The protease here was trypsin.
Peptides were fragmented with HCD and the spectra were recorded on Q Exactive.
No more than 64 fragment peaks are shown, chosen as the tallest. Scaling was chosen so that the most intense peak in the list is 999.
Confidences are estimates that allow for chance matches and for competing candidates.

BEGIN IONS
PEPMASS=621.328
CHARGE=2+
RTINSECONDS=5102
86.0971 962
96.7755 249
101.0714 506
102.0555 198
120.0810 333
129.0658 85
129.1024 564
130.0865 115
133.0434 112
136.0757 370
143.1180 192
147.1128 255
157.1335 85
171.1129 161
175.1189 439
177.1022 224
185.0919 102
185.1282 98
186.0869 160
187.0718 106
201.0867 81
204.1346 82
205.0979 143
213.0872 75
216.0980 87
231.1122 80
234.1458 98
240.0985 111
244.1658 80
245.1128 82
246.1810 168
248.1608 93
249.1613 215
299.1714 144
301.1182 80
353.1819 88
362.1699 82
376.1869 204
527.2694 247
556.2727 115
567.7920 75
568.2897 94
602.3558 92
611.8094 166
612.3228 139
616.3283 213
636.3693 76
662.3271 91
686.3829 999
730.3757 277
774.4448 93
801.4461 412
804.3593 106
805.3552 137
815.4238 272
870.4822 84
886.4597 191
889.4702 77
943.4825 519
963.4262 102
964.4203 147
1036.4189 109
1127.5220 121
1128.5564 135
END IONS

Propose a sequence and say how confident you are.
LGQGAQ(deam)PTDVVR (high)

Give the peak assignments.
ion	m/z
y6	686.3829
L/I immonium	86.0971
y9	943.4825
Q immonium	101.0714
y1	175.1189
y7	815.4238
y10-H2O 2+	527.2694
a2	143.1180
y8	886.4597
b2	171.1129
b3	299.1714
parent-H2O 2+	612.3228
y11	1128.5564
b6	556.2727